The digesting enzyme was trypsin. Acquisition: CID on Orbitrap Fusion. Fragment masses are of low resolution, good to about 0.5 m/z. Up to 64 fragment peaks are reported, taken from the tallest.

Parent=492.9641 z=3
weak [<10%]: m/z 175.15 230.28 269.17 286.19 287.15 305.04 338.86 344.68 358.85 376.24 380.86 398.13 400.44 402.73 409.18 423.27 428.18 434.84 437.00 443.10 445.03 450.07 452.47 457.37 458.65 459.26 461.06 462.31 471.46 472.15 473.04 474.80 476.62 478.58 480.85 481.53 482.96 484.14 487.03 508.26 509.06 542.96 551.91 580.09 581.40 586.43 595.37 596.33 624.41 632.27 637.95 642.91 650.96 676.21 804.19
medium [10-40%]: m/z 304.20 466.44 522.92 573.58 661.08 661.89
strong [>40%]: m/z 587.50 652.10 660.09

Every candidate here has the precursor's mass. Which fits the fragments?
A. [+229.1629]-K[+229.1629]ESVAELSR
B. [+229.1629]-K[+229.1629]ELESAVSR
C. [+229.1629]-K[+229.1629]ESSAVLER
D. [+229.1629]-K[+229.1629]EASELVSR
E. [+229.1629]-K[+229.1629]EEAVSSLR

E, sequence [+229.1629]-K[+229.1629]EEAVSSLR.

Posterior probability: 0.99
Assignments: y1 = 175.15, b6++ = 551.91, b1 = 587.50, b7++ = 595.37, b8++ = 652.10